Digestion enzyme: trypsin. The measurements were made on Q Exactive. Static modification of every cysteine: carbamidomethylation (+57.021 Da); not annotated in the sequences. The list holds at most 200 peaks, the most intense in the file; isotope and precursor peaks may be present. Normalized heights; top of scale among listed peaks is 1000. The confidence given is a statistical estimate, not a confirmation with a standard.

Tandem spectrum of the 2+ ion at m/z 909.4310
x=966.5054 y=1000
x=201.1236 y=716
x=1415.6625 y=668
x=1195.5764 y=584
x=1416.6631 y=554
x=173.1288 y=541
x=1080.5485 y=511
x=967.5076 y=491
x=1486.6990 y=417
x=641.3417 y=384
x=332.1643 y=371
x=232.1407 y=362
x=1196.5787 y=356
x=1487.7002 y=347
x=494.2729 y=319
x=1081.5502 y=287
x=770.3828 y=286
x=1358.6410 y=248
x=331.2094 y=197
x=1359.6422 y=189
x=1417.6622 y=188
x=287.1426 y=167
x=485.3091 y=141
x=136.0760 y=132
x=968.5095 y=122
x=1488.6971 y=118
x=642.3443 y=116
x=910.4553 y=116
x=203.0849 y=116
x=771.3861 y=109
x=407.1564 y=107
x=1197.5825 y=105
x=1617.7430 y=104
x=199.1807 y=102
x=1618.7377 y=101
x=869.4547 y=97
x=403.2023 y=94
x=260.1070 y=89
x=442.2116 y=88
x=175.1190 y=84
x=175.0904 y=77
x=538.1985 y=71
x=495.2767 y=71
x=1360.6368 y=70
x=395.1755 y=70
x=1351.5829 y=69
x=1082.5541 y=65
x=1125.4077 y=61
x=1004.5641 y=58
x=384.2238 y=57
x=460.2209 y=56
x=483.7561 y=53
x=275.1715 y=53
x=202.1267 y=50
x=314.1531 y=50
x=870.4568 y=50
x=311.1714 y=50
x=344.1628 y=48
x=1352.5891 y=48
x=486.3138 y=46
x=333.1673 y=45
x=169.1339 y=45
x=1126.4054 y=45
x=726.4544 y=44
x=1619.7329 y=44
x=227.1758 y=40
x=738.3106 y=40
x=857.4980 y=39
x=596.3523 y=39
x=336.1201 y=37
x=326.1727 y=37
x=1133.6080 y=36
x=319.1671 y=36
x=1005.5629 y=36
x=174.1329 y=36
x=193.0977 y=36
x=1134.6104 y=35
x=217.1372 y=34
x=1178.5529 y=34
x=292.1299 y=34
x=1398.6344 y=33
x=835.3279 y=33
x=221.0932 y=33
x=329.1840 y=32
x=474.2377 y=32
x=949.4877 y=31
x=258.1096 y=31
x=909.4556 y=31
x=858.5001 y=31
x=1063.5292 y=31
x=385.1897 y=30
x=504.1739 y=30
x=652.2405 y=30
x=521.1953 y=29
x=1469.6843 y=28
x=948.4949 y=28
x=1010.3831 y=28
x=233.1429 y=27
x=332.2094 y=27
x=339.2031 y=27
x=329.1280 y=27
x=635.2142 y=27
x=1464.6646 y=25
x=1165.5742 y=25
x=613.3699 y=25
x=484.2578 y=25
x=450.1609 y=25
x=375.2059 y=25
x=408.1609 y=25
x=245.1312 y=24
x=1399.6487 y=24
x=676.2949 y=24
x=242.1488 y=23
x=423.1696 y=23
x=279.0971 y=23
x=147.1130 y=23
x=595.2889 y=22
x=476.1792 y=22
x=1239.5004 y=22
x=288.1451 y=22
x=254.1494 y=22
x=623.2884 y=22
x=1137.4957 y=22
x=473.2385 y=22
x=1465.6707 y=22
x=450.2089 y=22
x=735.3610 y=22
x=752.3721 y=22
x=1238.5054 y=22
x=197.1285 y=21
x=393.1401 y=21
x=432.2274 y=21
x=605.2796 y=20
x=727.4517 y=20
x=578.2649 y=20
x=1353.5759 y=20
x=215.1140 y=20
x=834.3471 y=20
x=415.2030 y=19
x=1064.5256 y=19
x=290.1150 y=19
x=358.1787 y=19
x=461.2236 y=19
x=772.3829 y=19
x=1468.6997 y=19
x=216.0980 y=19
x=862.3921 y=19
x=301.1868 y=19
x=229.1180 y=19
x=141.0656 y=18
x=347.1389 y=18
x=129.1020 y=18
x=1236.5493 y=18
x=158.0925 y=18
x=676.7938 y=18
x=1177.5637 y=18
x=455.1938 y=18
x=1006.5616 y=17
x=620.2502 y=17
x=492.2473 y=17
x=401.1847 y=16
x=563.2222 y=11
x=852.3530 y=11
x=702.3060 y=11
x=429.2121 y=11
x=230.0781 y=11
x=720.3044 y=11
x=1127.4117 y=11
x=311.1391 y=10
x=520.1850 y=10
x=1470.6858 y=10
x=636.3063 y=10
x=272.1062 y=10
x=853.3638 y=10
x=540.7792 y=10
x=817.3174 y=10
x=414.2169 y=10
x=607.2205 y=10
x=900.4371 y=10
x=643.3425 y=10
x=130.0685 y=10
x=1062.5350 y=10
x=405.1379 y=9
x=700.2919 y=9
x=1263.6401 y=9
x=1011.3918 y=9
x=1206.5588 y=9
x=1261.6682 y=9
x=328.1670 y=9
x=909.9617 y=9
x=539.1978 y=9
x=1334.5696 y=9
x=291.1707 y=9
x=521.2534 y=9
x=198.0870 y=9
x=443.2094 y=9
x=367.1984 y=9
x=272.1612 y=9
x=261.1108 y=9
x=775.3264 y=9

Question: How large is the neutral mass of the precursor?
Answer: 1816.847 Da [(m/z − 1.00728) × 2].

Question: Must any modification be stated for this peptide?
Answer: No.

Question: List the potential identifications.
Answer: SLMAGYDNPVEFYVGR
Certainty: high, 99%

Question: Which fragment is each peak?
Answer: y1 175.1190, y2 232.1407, y3 331.2094, y4 494.2729, y5 641.3417, y6 770.3828, y7 869.4547, y8 966.5054, y8++ 483.7561, y9 1080.5485, y9++ 540.7792, y10 1195.5764, y11 1358.6410, y12 1415.6625, y13 1486.6990, y14 1617.7430, b2 201.1236, b3 332.1643, b4 403.2023, b5 460.2209, b6 623.2884, b7 738.3106, b8 852.3530, y1-NH3 158.0925, y2-NH3 215.1140, y6-H2O 752.3721, y8-H2O 948.4949, y8-NH3 949.4877, y9-H2O 1062.5350, y9-NH3 1063.5292, y10-NH3 1178.5529, y12-NH3 1398.6344, y13-H2O 1468.6997, b3-H2O 314.1531, b4-H2O 385.1897, b5-H2O 442.2116, b6-H2O 605.2796, b7-H2O 720.3044, b8-H2O 834.3471, b8-NH3 835.3279, a2 173.1288, a4 375.2059, a5 432.2274, a6 595.2889, int(PV-CO) 169.1339, int(MA-CO) 175.0904, int(GY-CO) 193.0977, int(PV) 197.1285, int(MA) 203.0849, int(LM-CO) 217.1372, int(GY) 221.0932, int(VE) 229.1180, int(DN) 230.0781, int(LM) 245.1312, int(MAG) 260.1070, int(YD) 279.0971, int(AGY) 292.1299, int(FY) 311.1391, int(NPV) 311.1714, int(PVE) 326.1727, int(GYD) 336.1201, int(YDN) 393.1401, int(AGYD) 407.1564, int(MAGY) 423.1696, int(GYDN) 450.1609, int(PVEF) 473.2385, int(PVEFY) 636.3063, Y immonium 136.0760, a2 M+1 174.1329, b2 M+1 202.1267, y2 M+1 233.1429, int(MAG) M+1 261.1108, y3 M+1 332.2094, b3 M+1 333.1673, int(AGYD) M+1 408.1609, b5-H2O M+1 443.2094, b5 M+1 461.2236, y8++ M+1 484.2578, y4 M+1 495.2767, y5 M+1 642.3443, y5 M+2 643.3425, y6 M+1 771.3861, y6 M+2 772.3829, b8 M+1 853.3638, y7 M+1 870.4568, y8 M+1 967.5076, y8 M+2 968.5095, y9-NH3 M+1 1064.5256, y9 M+1 1081.5502, y9 M+2 1082.5541, y10 M+1 1196.5787, y10 M+2 1197.5825, y11 M+1 1359.6422, y11 M+2 1360.6368, y12-NH3 M+1 1399.6487, y12 M+1 1416.6631, y12 M+2 1417.6622, y13-H2O M+1 1469.6843, y13-H2O M+2 1470.6858, y13 M+1 1487.7002, y13 M+2 1488.6971, y14 M+1 1618.7377, y14 M+2 1619.7329

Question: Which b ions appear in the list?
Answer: b2, b3, b4, b5, b6, b7 and b8.